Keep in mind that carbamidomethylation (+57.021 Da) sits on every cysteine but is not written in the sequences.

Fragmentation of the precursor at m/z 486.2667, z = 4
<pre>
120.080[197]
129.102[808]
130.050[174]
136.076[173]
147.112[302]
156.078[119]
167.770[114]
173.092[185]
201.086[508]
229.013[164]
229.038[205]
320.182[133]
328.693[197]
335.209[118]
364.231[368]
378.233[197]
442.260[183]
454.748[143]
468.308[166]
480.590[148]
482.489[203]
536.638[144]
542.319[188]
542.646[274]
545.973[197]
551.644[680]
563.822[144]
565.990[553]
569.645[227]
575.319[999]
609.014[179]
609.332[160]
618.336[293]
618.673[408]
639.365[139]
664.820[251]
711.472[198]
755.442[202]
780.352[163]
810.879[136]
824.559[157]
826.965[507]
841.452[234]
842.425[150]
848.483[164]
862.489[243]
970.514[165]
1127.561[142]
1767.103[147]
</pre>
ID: KARTAQVQKDARIGEAEA
How sure: probable
Modified residues: none
Elemental formula: C80H140N28O28
Intensity explained: 39%
Cleavages seen: 7 of 17
Species: Homo sapiens
Neutral mass: 1941.038 Da
Stretches of unproven order: K1-Q6, K9-D10, A11-E15
Interpreted peaks: 328.693 -> b6++ | 755.442 -> b7 | 378.233 -> b7++ | 442.260 -> b8++ | 563.822 -> b10++ | 826.965 -> b15++ | 551.644 -> b15+++ | 862.489 -> b16++ | 575.319 -> b16+++ | 618.336 -> b17+++ | 201.086 -> y2-H2O | 639.365 -> b6-NH3 | 320.182 -> b6-NH3++ | 618.673 -> b17+++ iso1

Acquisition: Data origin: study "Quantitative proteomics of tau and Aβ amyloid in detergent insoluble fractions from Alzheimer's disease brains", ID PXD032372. The material is from Homo sapiens. Sample conditions: material: frontal cortex; clinical group: Alzheimer's disease. Peptides were produced with Lys-N as the protease. For these measurements the instrument was Orbitrap Eclipse and fragmentation was done by HCD.